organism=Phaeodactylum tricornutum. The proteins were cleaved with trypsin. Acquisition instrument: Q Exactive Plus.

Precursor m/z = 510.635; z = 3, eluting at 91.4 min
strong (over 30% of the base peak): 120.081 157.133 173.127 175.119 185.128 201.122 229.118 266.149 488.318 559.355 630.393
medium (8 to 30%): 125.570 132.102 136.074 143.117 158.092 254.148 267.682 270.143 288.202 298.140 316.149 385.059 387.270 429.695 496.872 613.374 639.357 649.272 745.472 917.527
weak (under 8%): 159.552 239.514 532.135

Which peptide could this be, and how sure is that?
ALLDSISSLAATVLR
Estimated confidence: 99%

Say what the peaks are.
a2 157.133 | y1-NH3 158.092 | SI-CO internal 173.127 | y1 175.119 | b2 185.128 | SI internal 201.122 | LD internal 229.118 | y2 288.202 | LDS-H2O internal 298.140 | LDS internal 316.149 | y3 387.270 | y4 488.318 | y5 559.355 | y6 630.393

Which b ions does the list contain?
b2.